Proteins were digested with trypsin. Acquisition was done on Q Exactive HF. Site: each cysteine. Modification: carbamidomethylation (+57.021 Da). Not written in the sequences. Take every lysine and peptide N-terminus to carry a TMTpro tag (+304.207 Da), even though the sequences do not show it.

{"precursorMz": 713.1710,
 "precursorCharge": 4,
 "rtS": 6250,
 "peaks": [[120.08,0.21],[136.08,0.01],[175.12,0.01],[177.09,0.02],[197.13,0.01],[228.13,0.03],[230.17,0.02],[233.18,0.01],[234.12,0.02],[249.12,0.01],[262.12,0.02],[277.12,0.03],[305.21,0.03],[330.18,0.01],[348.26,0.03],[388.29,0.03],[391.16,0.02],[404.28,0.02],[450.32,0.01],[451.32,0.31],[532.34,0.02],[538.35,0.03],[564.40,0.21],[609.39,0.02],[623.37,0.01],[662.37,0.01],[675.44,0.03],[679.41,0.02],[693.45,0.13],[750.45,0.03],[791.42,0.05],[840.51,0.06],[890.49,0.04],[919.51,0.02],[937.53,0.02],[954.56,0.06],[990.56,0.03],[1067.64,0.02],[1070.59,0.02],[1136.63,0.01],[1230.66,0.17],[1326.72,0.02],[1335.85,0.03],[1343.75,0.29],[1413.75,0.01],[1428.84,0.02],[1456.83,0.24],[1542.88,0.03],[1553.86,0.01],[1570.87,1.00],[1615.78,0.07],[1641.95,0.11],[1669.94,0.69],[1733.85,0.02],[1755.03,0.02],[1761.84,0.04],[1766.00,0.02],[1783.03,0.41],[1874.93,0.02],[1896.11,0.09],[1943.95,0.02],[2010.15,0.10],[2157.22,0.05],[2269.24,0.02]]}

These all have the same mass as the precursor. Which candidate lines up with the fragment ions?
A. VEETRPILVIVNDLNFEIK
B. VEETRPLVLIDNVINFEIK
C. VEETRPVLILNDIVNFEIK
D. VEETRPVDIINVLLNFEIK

Answer: D, VEETRPVDIINVLLNFEIK.

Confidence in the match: 0.99
Fragment ions:
  1570.87 b11
  1669.94 b12
  1783.03 b13
  451.32 y1
  1343.75 b9
  1456.83 b10
  564.40 y2
  120.08 immonium F
  1230.66 b8
  693.45 y3
  1641.95 a12
  2010.15 b15
  1896.11 b14
  954.56 y5
  840.51 y4
  2157.22 b16
  1542.88 a11
  228.13 internal IN
  305.21 whole tag
  675.44 y3-H2O
  277.12 internal FE
  1755.03 a13
  262.12 internal NF
  234.12 internal NF-CO
  1070.59 b16-NH3^2
  919.51 b5
  391.16 internal NFE
  1067.64 y6
  404.28 b1
  1766.00 b13-NH3
  937.53 y5-NH3
  2269.24 b17-NH3
  1428.84 a10
  1326.72 b9-NH3
  662.37 b3
  249.12 internal FE-CO
  1553.86 b11-NH3
  197.13 internal PV